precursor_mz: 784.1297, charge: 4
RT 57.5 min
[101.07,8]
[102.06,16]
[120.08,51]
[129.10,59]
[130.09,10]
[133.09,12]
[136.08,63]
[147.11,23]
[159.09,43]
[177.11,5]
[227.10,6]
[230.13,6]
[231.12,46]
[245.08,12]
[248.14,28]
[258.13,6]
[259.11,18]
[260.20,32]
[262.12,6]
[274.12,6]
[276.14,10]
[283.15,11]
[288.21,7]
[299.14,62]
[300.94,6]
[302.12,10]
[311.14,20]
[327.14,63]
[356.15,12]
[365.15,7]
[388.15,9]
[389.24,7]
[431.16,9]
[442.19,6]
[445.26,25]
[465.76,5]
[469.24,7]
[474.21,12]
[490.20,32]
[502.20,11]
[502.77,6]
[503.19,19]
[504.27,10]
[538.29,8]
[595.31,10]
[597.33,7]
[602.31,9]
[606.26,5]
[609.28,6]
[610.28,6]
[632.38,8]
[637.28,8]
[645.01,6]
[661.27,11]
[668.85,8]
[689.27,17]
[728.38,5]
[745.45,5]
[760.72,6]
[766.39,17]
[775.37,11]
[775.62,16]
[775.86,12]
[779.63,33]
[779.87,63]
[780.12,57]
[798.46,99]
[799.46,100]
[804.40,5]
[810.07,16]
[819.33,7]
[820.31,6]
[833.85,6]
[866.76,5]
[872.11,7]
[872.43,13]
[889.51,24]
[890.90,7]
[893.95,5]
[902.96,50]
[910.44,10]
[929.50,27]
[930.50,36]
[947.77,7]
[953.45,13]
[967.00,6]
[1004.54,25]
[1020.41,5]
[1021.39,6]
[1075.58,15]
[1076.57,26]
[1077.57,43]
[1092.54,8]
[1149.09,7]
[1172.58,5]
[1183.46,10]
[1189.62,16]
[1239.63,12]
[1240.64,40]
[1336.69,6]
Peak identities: 147.11 y1; 260.20 y2; 389.24 y3; 504.27 y4; 632.38 y5; 745.45 y6; 889.51 y8; 445.26 y8 2+; 1004.54 y9; 502.77 y9 2+; 1075.58 y10; 538.29 y10 2+; 1189.62 y11; 595.31 y11 2+; 1336.69 y12; 668.85 y12 2+; 902.96 y16 2+; 602.31 y16 3+; 967.00 y17 2+; 645.01 y17 3+; 728.38 y19 3+; 1149.09 y20 2+; 766.39 y20 3+; 810.07 y21 3+; 872.11 y22 3+; 910.44 y23 3+; 953.45 y24 3+; 276.14 b2; 129.10 y1-H2O; 130.09 y1-NH3; 1172.58 y11-NH3; 893.95 y16-H2O 2+; 258.13 b2-H2O; 259.11 b2-NH3; 388.15 b3-NH3; 502.20 b4-H2O; 503.19 b4-NH3; 689.27 b5-NH3; 819.33 b6-H2O; 820.31 b6-NH3; 1020.41 b8-H2O; 1021.39 b8-NH3; 1183.46 b9-H2O; 833.85 b13-H2O 2+; 890.90 b14-NH3 2+; 101.07 a1; 248.14 a2; 779.63 prec-H2O 4+; 779.87 prec-NH3 4+; 227.10 internal PE; 245.08 internal ED; 262.12 internal FN; 274.12 internal DW-CO; 302.12 internal DW; 356.15 internal PEE; 431.16 internal EDW; 469.24 internal PEEL; 102.06 immonium E; 120.08 immonium F; 136.08 immonium Y; 159.09 immonium W; 780.12 prec-NH3 4+ isotope
Sequences that fit:
  QFEDWMNSYKPEELFNADGSLKDELK (0.99)
Calculated mass: 3132.4386 Da
Error: +16.3 ppm
Intensity explained: 56%
Bonds covered: 19 of 25
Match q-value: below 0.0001
Order taken from the database: Q1-F2, S8-Y9, P11-L14, G19-S20
Further peaks fit a co-eluting peptide: YYYFMPNGIELR, 2+, precursor 783.39. Ions: 288.21 y2; 327.14 b2; 490.20 b3; 637.28 b4; 798.46 y7; 929.50 y8; 1076.57 y9; 1239.63 y10

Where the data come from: Recorded for this sample: material: bacterial cells; medium: meat simulation medium; time: exponential growth phase. The proteins underwent trypsin digestion. The fragmentation method was HCD, and the measurements were made on Q Exactive HF-X.